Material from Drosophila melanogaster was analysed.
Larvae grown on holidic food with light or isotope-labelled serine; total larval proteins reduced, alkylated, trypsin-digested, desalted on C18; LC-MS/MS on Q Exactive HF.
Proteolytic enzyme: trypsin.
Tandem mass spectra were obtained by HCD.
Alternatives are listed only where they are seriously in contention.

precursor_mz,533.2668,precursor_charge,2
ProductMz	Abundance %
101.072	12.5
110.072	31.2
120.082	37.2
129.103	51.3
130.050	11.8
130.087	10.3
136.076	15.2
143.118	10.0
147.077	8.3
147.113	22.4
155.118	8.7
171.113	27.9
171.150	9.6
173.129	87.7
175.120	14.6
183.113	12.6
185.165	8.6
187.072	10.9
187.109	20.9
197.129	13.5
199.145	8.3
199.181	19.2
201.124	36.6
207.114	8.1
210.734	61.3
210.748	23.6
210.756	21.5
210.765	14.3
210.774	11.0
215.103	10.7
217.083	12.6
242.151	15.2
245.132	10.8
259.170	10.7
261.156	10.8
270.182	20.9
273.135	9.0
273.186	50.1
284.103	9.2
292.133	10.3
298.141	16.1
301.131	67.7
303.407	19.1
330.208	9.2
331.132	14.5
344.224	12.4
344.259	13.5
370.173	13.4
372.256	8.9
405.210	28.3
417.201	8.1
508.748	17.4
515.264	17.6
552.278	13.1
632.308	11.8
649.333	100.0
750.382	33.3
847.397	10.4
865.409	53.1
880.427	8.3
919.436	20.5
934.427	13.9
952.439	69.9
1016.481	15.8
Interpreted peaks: 147.113 [y1 +K] | 261.156 [y2 +N] | 405.210 [y4 +GS] | 552.278 [y5 +F] | 649.333 [y6 +P] | 750.382 [y7 +T] | 865.409 [y8 +D] | 952.439 [y9 +S] | 201.124 [b2 +LS] | 417.201 [b4 +DT] | 129.103 [y1-18] | 130.087 [y1-17] | 632.308 [y6-17] | 847.397 [y8-18] | 934.427 [y9-18] | 183.113 [b2-18] | 298.141 [b3-18] | 173.129 [a2] | 217.083 [DT internal] | 245.132 [PF internal] | 120.082 [immonium F]
Proposed peptide: LSDTPFGSNK
Estimated confidence: almost certain
Other possibilities: none close
Elemental formula: C46H72N12O17
Explained intensity: 47%
Protein match: Apolipophorins (apolpp, Q9V496)
Position in protein: 1566-1575
Neutral mass: 1064.519 Da
Specificity: one end was not made by the enzyme